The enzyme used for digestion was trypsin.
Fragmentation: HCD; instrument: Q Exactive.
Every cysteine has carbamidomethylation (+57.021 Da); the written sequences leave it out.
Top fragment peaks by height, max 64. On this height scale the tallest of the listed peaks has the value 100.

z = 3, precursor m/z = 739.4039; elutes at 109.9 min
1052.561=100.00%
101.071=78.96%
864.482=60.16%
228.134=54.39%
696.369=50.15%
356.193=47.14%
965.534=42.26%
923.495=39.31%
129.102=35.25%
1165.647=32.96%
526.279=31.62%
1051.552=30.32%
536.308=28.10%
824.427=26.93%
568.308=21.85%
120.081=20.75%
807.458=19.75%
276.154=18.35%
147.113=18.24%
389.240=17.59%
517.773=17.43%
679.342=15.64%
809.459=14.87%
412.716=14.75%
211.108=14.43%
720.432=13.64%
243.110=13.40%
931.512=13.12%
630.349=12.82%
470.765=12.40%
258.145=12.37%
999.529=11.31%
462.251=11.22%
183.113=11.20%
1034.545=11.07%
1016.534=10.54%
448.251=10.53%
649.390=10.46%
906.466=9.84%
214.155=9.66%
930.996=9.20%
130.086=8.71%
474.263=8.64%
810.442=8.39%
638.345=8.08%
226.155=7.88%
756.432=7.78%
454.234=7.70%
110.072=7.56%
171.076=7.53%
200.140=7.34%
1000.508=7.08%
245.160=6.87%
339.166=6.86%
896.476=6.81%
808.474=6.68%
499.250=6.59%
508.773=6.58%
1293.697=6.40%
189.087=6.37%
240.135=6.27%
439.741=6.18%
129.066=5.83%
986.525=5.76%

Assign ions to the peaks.
y1 +K at 147.113, y2 +E at 276.154, y3 +I at 389.240, y4 +F at 536.308, y5 +L at 649.390, y6 +A at 720.432, y7 +S at 807.458, y8 +G at 864.482, y9 +T at 965.534, y10 +S at 1052.561, y11 +I at 1165.647, y12 +Q at 1293.697, b2 +LN at 228.134, b3 +Q at 356.193, b6 +PKD at 696.369, b7 +Q at 824.427, b7²⁺ at 412.716, b8 +V at 923.495, b8²⁺ at 462.251, b9 +Q at 1051.552, b9²⁺ at 526.279, y1-H2O at 129.102, y1-NH3 at 130.086, y2-H2O at 258.145, y9-H2O²⁺ at 474.263, y12-H2O²⁺ at 638.345, y18-NH3²⁺ at 986.525, b2-NH3 at 211.108, b3-NH3 at 339.166, b6-NH3 at 679.342, b8-NH3 at 906.466, b9-NH3²⁺ at 517.773, a2 at 200.140, ST-H2O internal at 171.076, ST internal at 189.087, PK internal at 226.155, NQ internal at 243.110, PKDQV internal at 568.308, immonium Q at 101.071, immonium F at 120.081

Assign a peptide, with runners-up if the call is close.
LNQPKDQVQISTGSALFIEK
Confidence in the match: high, 99%

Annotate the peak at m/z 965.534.
mz=965.534; ion=y9; description=the last 9 residues (TGSALFIEK), charge 1+